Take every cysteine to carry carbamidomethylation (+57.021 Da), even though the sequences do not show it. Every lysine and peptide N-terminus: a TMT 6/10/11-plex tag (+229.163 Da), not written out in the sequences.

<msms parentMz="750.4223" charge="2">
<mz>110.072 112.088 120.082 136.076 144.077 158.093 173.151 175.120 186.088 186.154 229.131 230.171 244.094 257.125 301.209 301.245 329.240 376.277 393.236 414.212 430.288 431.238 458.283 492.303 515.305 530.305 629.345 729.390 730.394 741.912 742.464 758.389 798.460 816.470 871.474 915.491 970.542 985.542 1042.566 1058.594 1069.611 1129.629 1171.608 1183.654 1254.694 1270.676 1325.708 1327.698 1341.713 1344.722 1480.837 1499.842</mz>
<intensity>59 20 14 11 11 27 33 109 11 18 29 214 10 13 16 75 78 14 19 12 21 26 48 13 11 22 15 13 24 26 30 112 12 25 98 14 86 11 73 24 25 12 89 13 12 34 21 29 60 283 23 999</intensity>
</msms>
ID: VEGNEIVVGGAAR 99%
Theoretical neutral mass: 1498.8306 Da
Error: -0.4 ppm
Explained intensity: 75%
Bond coverage: 11 of 12
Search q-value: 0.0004
Protein match: Carbon monoxide dehydrogenase homolog, medium chain (coxM1, Q0KEI4)
Neutral mass: 1498.830 Da
Order not fixed by the main ion series: none
Marked peaks: immonium R-NH3 at 112.088, y(1)-NH3 at 158.093, y(1) at 175.120, int. GGA at 186.088, y(2)-NH3 at 229.131, whole tag at 230.171, int. GGAA at 257.125, a(1) at 301.245, b(1) at 329.240, y(5)-NH3 at 414.212, a(2) at 430.288, y(5) at 431.238, b(2) at 458.283, b(3) at 515.305, y(6) at 530.305, b(4) at 629.345, a(5) at 730.394, p-NH3^2 at 741.912, y(8) at 742.464, b(5) at 758.389, b(6) at 871.474, b(7) at 970.542, y(10) at 985.542, y(11) at 1042.566, b(8) at 1069.611, y(12) at 1171.608, b(10) at 1183.654, b(11) at 1254.694, p at 1499.842

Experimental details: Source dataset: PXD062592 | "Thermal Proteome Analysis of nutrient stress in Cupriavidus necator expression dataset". Species: Cupriavidus necator H16. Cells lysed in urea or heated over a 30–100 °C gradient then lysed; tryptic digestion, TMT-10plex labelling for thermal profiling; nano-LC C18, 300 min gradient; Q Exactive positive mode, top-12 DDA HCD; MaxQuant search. Experimental condition: strain: H16; material: cells. Peptides were produced with trypsin as the protease. Spectra from Q Exactive. These are deconvoluted peaks, so an ion of higher charge, the precursor included, can appear at its 1+ m/z.